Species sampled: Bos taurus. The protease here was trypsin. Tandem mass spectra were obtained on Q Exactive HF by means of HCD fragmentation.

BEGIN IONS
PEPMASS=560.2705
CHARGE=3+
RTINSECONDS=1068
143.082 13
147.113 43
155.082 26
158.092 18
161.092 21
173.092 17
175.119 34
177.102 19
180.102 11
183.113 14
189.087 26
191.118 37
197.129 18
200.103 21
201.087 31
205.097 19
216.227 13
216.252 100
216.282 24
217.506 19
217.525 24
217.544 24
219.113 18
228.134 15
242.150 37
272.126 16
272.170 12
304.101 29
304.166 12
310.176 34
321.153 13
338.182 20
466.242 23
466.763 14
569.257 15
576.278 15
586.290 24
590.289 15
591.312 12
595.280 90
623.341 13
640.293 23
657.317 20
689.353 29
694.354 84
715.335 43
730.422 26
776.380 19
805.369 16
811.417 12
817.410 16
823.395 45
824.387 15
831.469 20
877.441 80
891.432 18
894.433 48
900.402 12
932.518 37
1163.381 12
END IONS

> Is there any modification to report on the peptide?
No modification to report.

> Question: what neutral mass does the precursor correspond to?
1677.790 Da, which is the difference m/z − 1.00728 multiplied by 3.

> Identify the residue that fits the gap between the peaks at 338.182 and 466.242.
A residue mass of 128.059, that of glutamine (Q), matches the observed gap of 128.060.

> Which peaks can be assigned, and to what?
y1-NH3	158.09
y1	175.12
b2	200.10
y2-NH3	321.15
y2	338.18
y3	466.24
b5-NH3	569.26
b5	586.29
y4	595.28
b6-NH3	640.29
b6	657.32
y5	694.35
y6	823.40
y7	894.43

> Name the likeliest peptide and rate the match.
1. QAKEEAQAEVEQYR, firm, 99%

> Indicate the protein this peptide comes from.
V-type proton ATPase subunit G 1 (ATP6V1G1, P79251), residues 35 to 48.